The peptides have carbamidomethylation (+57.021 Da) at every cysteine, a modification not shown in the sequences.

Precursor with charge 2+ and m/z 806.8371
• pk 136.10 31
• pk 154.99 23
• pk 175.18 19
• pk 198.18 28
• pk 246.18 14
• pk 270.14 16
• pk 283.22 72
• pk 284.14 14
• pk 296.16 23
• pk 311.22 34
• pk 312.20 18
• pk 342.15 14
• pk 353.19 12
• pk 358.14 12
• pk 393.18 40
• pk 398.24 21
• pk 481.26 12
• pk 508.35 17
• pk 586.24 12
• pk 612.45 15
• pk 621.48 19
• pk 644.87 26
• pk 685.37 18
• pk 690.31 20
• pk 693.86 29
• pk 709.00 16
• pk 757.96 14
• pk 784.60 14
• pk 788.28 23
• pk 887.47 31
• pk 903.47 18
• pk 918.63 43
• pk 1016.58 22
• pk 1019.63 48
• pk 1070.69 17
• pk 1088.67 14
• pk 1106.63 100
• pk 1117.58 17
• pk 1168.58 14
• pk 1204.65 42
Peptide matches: {"AGS[Phospho]ISTLDS[Phospho]LDFAR": "99%"}
Modified residues: phosphorylation on S3 and phosphorylation on S9
Molecular formula: C62H103N17O29P2
Precursor error: +0.8 ppm
Intensity explained: 58%
Cleavages seen: 11 of 13
Source protein: RAB11-binding protein RELCH (RELCH, Q9P260)
Organism: Homo sapiens
Neutral mass: 1611.660 Da
Residues whose order the peaks leave open: A1-S3
Peak labels:
* 175.18 = y(1)
* 198.18 = b(3)-H3PO4
* 246.18 = y(2)
* 296.16 = b(3)
* 311.22 = b(4)-H3PO4
* 393.18 = y(3)
* 398.24 = b(5)-H3PO4
* 508.35 = y(4)
* 612.45 = b(7)-H3PO4
* 621.48 = y(5)
* 690.31 = y(6)-H3PO4
* 757.96 = prec-H3PO4++
* 788.28 = y(6)
* 903.47 = y(7)
* 918.63 = y(8)-H3PO4
* 1016.58 = y(8)
* 1019.63 = y(9)-H3PO4
* 1106.63 = y(10)-H3PO4
* 1117.58 = y(9)
* 1204.65 = y(10)

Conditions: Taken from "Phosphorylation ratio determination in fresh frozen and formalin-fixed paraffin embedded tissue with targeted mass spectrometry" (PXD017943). The biological material was derived from Homo sapiens. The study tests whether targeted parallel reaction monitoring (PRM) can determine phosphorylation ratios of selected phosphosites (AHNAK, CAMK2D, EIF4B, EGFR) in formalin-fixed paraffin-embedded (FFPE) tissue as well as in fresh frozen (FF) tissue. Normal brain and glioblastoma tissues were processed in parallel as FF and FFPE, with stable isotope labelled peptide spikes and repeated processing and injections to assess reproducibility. Recorded for this sample: material: fresh frozen brain tissue; clinical group: glioblastoma multiforme. Source instrument: Orbitrap Fusion Lumos. MS2 resolution: low (0.5 m/z tolerance).